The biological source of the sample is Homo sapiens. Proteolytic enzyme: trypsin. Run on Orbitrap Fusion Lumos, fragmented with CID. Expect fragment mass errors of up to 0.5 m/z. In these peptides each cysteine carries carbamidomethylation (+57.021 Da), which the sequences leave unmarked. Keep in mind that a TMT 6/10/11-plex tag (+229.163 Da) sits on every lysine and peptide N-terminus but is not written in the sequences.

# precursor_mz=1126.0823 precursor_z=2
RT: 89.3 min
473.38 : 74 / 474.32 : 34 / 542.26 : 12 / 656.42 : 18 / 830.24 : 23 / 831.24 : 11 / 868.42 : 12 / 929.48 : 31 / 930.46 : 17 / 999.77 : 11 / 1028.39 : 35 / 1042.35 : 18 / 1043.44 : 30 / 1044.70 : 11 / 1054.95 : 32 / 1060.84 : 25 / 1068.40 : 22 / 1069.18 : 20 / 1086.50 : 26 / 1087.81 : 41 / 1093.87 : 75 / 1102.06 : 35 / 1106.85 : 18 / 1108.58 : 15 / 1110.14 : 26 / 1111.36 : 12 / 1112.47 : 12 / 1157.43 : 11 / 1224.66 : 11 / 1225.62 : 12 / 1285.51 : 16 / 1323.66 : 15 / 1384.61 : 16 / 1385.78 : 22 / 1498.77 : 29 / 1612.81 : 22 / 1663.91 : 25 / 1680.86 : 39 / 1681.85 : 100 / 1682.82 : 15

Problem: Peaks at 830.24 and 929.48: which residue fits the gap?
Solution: Here the gap is 99.24, a match for valine (V) with its residue mass of 99.07.

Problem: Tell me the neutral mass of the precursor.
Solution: The expression (m/z − 1.00728) × 2 evaluates to 2250.150 Da.

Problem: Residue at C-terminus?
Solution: Lysine, K.

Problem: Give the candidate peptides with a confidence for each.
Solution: EDENLVINEVINS[+79.9663]PK (near certain)

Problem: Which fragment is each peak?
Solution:
* 473.38 = y2
* 1680.86 = b13-H3PO4
* 929.48 = b6
* 830.24 = b5
* 656.42 = y4-H3PO4
* 1042.35 = b7
* 930.46 = b6 iso1
* 1384.61 = b10
* 1285.51 = b9
* 1323.66 = y10-H3PO4
* 868.42 = y6-H3PO4
* 542.26 = y3-H3PO4
* 831.24 = b5 iso1
* 1224.66 = y9-H3PO4

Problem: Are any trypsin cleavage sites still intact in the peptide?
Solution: No.

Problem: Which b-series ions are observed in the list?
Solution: b5, b6, b7, b9 and b10.